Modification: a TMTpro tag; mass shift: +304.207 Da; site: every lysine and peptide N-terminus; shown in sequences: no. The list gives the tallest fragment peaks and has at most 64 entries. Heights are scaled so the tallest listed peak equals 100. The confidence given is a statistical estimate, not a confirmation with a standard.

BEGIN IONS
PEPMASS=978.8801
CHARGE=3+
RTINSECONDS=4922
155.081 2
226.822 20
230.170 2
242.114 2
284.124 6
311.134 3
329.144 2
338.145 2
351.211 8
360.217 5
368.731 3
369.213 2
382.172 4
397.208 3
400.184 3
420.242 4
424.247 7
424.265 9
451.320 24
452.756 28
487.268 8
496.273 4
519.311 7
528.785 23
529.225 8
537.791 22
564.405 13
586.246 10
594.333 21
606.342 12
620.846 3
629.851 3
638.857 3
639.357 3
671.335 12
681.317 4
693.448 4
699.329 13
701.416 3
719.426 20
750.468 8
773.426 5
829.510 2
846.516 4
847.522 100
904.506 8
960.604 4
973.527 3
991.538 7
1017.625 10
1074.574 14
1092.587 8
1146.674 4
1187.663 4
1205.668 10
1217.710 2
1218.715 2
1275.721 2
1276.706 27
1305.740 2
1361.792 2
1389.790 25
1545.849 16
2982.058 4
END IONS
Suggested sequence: DVSLQGSTLALPGSSAEGLPGEIK (confident)
Mods: only the fixed ones; Error: -0.7 ppm; Share of listed intensity explained: 63%; Backbone bonds with an ion: 19 of 23; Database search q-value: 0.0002; Measured neutral mass: 2933.618 Da; Residues whose order the peaks leave open: Q5-G6, P12-S15
Fragment ions: int(PG) at 155.081, int(PGS) at 242.114, int(PGE) at 284.124, int(PGSS) at 329.144, int(EGLP) at 397.208, int(PGSSA) at 400.184, b1 at 420.242, y5++ at 424.265, y1 at 451.320, b2 at 519.311, int(PGSSAE) at 529.225, y2 at 564.405, b3 at 606.342, y3 at 693.448, b4-H2O at 701.416, b4 at 719.426, y4 at 750.468, y13++ at 773.426, y5-H2O at 829.510, y5 at 847.522, b6 at 904.506, y6 at 960.604, b7-H2O at 973.527, b7 at 991.538, y7 at 1017.625, b8-H2O at 1074.574, b8 at 1092.587, y8 at 1146.674, b9-H2O at 1187.663, b9 at 1205.668, y9 at 1217.710, y9 isotope at 1218.715, b10 at 1276.706, a11 at 1361.792, b11 at 1389.790, y13 at 1545.849

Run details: Enzyme used for proteolysis: trypsin. Acquired on Orbitrap Fusion Lumos.